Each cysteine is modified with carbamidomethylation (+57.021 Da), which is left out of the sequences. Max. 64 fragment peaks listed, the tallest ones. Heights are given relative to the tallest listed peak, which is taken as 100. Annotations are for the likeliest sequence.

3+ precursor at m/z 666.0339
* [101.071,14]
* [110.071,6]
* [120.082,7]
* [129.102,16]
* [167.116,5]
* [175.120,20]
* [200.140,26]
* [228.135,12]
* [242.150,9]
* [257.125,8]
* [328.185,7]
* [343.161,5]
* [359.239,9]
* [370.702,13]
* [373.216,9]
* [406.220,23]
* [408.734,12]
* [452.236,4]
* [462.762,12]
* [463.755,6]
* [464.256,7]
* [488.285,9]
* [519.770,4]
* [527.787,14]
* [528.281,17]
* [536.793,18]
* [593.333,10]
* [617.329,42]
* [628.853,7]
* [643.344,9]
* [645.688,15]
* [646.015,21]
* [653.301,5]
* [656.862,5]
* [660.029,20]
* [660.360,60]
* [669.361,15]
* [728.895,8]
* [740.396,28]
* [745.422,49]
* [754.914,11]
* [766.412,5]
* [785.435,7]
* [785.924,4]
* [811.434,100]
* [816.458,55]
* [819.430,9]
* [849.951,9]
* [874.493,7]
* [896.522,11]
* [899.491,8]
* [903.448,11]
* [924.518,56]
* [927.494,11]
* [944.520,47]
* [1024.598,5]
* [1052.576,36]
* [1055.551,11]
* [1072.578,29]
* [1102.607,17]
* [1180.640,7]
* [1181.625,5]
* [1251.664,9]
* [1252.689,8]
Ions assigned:
  175.12 y1 +R
  359.24 y3 +LA
  488.29 y4 +E
  617.33 y5 +E
  745.42 y6 +K
  373.22 y6^2+
  816.46 y7 +A
  408.73 y7^2+
  944.52 y8 +Q
  1072.58 y9 +Q
  536.79 y9^2+
  593.33 y10^2+ +L
  628.85 y11^2+ +A
  728.90 y13^2+ +EA
  785.44 y14^2+ +L
  849.95 y15^2+ +E
  899.49 y16^2+ +V
  669.36 b5
  740.40 b6 +A
  370.70 b6^2+
  811.43 b7 +A
  406.22 b7^2+
  924.52 b8 +L
  462.76 b8^2+
  1052.58 b9 +Q
  1180.64 b10 +Q
  1251.66 b11 +A
  754.91 b13^2+ +KE
  819.43 b14^2+ +E
  927.49 y8-NH3
  463.76 y8-H2O^2+
  1055.55 y9-NH3
  527.79 y9-H2O^2+
  528.28 y9-NH3^2+
  896.52 a8
  660.03 precursor-H2O^3+
  660.36 precursor-NH3^3+
  200.14 internal AK
  242.15 internal LQ
  257.13 internal QQ
  101.07 imm(Q)
  464.26 y8-H2O^2+ isotope
Assignment: (+42.01)-RVELEAALQQAKEELAR - very strong
Modifications: acetylation on the N-terminus; Elemental formula: C85H146N26O29; Monoisotopic mass: 1995.0749 Da; Neutral mass: 1995.080 Da

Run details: Organism: Homo sapiens. The enzyme used for digestion was trypsin. Peptide fragmentation: HCD.